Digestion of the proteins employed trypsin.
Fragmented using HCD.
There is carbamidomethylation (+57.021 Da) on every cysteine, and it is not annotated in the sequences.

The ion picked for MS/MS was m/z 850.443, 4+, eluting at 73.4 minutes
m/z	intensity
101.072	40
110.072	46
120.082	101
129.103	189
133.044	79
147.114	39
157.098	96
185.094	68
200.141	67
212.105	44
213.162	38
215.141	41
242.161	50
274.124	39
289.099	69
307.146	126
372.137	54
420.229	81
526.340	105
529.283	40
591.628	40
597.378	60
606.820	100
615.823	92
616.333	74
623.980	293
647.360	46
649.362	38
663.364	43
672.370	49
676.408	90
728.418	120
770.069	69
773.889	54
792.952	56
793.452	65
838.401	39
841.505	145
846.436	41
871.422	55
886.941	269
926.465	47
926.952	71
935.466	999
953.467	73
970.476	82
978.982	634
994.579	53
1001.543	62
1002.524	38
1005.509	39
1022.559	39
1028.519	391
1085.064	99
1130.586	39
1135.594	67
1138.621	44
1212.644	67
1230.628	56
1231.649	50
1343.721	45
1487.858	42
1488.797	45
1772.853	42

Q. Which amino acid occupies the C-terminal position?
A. That is lysine (K).

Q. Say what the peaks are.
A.
147.114,y1
307.146,y2
420.229,y3
647.360,y5
1005.509,y8
773.889,y13^2
838.401,y14^2
1772.853,y15
886.941,y15^2
591.628,y15^3
935.466,y16^2
623.980,y16^3
978.982,y17^2
1028.519,y18^2
1085.064,y19^2
1135.594,y20^2
200.141,b2
526.340,b5
597.378,b6
728.418,b7
841.505,b8
1001.543,b9
1230.628,b11
615.823,b11^2
1343.721,b12
672.370,b12^2
129.103,y1-18
926.465,y16-18^2
926.952,y16-17^2
970.476,y17-17^2
1212.644,b11-18
606.820,b11-18^2
663.364,b12-18^2
157.098,int(SP-28)
185.094,int(SP)
213.162,int(LV)
215.141,int(TL)
274.124,int(IC)
289.099,int(CQ)
101.072,Imm-Q
133.044,Imm-C(cam)

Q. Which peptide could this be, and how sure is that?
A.
- AKINVAMICQTLVSPPEGNQEISRDNILCK, probability 99%